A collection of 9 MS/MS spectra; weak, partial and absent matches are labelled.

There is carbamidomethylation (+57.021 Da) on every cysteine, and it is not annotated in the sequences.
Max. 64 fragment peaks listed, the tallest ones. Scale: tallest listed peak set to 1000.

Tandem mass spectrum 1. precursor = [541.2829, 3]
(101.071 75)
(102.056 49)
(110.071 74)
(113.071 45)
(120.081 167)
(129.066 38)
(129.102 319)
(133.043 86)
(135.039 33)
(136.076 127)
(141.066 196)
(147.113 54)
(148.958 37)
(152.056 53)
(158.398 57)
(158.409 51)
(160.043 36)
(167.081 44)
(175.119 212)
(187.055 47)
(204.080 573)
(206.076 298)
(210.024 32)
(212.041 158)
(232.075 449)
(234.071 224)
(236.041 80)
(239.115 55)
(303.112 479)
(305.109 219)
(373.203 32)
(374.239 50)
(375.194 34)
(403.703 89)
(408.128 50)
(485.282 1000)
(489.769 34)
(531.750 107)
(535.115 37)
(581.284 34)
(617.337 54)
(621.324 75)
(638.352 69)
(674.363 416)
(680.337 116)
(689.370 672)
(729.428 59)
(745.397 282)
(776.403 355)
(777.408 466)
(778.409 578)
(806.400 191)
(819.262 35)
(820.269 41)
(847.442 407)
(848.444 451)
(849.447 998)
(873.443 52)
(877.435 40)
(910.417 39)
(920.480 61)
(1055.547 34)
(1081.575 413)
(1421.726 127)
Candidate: KIESYQGAAGGWGAVK
ID confidence: probable, 90%
Theoretical neutral mass: 1620.8260 Da
Bond coverage: 8 of 15
Measured neutral mass: 1620.827 Da
Order not shown by the fragments: K1-Y5, G11-W12, G13-V15
Ion assignments: Imm-Q 101.07; Imm-E 102.06; y1-H2O+ 129.10; Imm-Y 136.08; y1+ 147.11; y8++ 373.20; y4+ 374.24; b6++ 375.19; b7++ 403.70; y6+ 617.34; b5+ 621.32; y7+ 674.36; y8+ 745.40; a7+ 778.41; b7+ 806.40; a8+ 849.45; y10+ 873.44; b8+ 877.44

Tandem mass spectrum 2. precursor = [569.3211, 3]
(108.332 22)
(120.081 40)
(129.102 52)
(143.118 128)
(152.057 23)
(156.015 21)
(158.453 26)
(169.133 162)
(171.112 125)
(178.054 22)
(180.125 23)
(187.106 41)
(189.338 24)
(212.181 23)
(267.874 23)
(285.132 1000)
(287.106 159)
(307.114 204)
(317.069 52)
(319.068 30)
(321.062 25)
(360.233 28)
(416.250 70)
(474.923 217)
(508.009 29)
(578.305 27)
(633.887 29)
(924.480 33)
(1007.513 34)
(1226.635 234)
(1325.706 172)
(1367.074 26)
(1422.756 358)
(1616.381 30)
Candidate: AVIPVAGLGMHMLPATK
ID confidence: probable, 90%
Theoretical neutral mass: 1704.9419 Da
Bond coverage: 6 of 16
Measured neutral mass: 1704.941 Da
Order not shown by the fragments: A1-V2, G7-L13, P14-K17
Ion assignments: y1-H2O+ 129.10; a2+ 143.12; b2+ 171.11; y4+ 416.25; y14+++ 474.92; y11++ 578.31; y12+ 1226.64; y13+ 1325.71; y14+ 1422.76

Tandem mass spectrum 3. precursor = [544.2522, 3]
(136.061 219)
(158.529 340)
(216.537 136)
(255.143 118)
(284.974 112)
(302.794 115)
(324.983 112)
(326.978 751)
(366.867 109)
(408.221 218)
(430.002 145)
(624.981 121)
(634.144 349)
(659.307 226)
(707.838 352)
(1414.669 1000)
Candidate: SEPQDEQSRSQSPR
ID confidence: possible, 60%
Measured neutral mass: 1629.735 Da
Ion assignments: y2-NH3+ 255.14; y11++ 659.31; y12++ 707.84; y12+ 1414.67

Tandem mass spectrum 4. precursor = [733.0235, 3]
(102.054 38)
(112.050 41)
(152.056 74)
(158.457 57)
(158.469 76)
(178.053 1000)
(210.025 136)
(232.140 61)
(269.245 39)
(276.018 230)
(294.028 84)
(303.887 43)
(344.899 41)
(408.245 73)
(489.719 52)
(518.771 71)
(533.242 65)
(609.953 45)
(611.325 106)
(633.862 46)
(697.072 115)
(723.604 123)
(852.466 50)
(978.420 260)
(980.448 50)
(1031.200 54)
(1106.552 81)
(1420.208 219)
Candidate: LAIAHSADQQALNGGQM[+15.9949]GWGR
ID confidence: possible, 60%
Measured neutral mass: 2196.049 Da
Ion assignments: y2+ 232.14; y9++ 489.72; y9+ 978.42; b11+ 1106.55

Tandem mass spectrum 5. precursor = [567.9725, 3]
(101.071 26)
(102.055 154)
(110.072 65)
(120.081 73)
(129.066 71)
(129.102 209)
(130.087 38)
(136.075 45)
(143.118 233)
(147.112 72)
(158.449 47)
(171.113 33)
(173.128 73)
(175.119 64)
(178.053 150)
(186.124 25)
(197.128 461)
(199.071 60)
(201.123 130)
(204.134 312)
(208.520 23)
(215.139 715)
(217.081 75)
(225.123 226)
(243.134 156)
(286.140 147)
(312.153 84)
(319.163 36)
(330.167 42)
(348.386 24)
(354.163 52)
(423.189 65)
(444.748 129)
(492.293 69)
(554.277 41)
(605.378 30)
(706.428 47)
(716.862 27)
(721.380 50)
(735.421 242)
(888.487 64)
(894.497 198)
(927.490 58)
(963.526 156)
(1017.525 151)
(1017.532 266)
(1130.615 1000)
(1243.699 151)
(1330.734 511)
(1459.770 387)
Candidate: EIESIIEAGRVSVDGK
ID confidence: confident, 99%
Theoretical neutral mass: 1700.8945 Da
Bond coverage: 9 of 15
Measured neutral mass: 1700.896 Da
Order not shown by the fragments: E1-I2, A8-V13
Ion assignments: int. AG-CO 101.07; a1+ 102.06; int. AG 129.07; y1-H2O+ 129.10; y1-NH3+ 130.09; y1+ 147.11; int. SI-CO 173.13; y2-H2O+ 186.12; int. ES-H2O 199.07; int. SI 201.12; y2+ 204.13; a2+ 215.14; int. ES 217.08; b2-H2O+ 225.12; b2+ 243.13; int. IES-H2O 312.15; y3+ 319.16; int. IES 330.17; b3-H2O+ 354.16; y9++ 444.75; b5-H2O+ 554.28; y14-H2O++ 721.38; y9+ 888.49; y10+ 1017.53; y11+ 1130.62; y12+ 1243.70; y13+ 1330.73; y14+ 1459.77

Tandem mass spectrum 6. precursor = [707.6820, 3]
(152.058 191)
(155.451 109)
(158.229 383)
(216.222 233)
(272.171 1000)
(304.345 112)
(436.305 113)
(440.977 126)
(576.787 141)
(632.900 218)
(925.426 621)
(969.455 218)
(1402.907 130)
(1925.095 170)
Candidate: KREQQPANAEPEEQVDPR
ID confidence: possible, 60%
Measured neutral mass: 2120.024 Da
Ion assignments: y2+ 272.17; b10++ 576.79; b16++ 925.43; y8+ 969.46

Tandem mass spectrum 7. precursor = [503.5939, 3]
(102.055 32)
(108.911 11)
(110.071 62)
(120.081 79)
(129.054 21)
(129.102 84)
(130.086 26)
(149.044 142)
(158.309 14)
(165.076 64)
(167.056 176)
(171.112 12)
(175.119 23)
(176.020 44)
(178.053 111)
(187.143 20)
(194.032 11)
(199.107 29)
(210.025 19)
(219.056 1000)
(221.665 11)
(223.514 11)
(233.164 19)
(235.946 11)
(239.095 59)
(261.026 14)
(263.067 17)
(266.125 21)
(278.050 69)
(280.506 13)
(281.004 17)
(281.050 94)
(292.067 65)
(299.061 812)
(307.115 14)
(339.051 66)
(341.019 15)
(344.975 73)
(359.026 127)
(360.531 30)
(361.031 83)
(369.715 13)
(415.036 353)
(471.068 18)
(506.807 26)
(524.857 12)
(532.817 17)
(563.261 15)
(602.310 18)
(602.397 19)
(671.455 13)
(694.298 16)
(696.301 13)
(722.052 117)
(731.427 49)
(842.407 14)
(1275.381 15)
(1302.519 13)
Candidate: M[+15.9949]DSFPAIEIDKVK
ID confidence: probable, 90%
Theoretical neutral mass: 1507.7592 Da
Bond coverage: 4 of 12
Measured neutral mass: 1507.760 Da
Order not shown by the fragments: M1-D2, S3-F4, P5-I7, I9-K13
Ion assignments: Imm-E 102.06; Imm-F 120.08; y1-H2O+ 129.10; y1-NH3+ 130.09; b2+ 263.07; y9++ 506.81; y5+ 602.40; y6+ 731.43

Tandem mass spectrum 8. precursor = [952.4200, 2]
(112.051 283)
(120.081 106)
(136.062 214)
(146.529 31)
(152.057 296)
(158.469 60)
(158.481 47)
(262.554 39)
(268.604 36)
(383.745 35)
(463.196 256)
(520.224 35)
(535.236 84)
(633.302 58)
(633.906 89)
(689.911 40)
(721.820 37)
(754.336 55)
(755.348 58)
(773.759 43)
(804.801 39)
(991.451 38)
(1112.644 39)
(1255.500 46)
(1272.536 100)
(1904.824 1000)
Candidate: [-17.0265]-QGFFAVQQTCPHCQGR
ID confidence: probable, 90%
Theoretical neutral mass: 1902.8254 Da
Bond coverage: 4 of 15
Measured neutral mass: 1902.825 Da
Order not shown by the fragments: Q1-F4, A5-V6, Q7-C10, P11-H12, C13-R16
Ion assignments: Imm-F 120.08; b4+ 463.20; y4+ 520.22; b6+ 633.30; y6+ 754.34

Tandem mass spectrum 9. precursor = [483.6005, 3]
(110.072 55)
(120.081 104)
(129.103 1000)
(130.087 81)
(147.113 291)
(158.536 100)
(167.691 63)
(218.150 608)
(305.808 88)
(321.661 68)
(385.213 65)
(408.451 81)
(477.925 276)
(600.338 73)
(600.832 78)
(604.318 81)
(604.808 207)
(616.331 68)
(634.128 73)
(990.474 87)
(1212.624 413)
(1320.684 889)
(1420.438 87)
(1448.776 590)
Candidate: KIIRNTNFEDAK
ID confidence: probable, 90%
Theoretical neutral mass: 1447.7783 Da
Bond coverage: 4 of 11
Measured neutral mass: 1447.780 Da
Order not shown by the fragments: I3-D10
Ion assignments: Imm-F 120.08; y1-H2O+ 129.10; y1-NH3+ 130.09; y1+ 147.11; y2+ 218.15; precursor-NH3+++ 477.93; y10++ 604.32; b10++ 616.33; y11+ 1320.68

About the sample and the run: The sample is from Escherichia coli. Digest: trypsin. Acquisition was done on Q Exactive Plus. Fragment m/z values are singly charged equivalents where a charge could be assigned, and as recorded otherwise.